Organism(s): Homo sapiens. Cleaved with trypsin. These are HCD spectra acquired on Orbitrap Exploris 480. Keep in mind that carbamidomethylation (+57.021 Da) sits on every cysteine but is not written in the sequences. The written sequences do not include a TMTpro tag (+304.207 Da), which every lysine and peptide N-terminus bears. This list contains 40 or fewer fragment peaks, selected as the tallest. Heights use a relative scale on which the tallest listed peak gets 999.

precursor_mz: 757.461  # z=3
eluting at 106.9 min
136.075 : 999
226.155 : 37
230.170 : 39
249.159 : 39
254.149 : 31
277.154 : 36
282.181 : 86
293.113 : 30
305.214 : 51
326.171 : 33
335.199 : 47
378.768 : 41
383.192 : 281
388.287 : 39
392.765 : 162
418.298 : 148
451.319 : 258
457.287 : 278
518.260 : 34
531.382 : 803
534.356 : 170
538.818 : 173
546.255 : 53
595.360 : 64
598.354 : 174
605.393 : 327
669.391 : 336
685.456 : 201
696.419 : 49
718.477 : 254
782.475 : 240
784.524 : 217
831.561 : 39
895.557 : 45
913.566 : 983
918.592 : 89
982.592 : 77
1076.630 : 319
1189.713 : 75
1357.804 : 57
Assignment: LIPGVEYLVSIIAM(ox)K, probability 99%
PTMs: oxidation on M14
Chemical formula: C94[13C]14H182N18[15N]4O27S
Calculated mass: 2269.3617 Da
Explained intensity: 86%
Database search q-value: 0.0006
Precursor neutral mass: 2269.361 Da
Order not fixed by the main ion series: P3-G4
Explained peaks:
136.075	Y immonium
249.159	int YL-CO
254.149	int PGV
277.154	int YL
293.113	int EY
305.214	cleaved tag
335.199	y3++
383.192	int PGVE
418.298	b1
451.319	y1
531.382	b2
534.356	y2-CH4SO
546.255	int PGVEY
598.354	y2
605.393	y3-CH4SO
669.391	y3
685.456	b4
718.477	y4-CH4SO
782.475	y4
784.524	b5
831.561	y5-CH4SO
895.557	y5
913.566	b6
918.592	y6-CH4SO
982.592	y6
1076.630	b7
1189.713	b8
1357.804	y9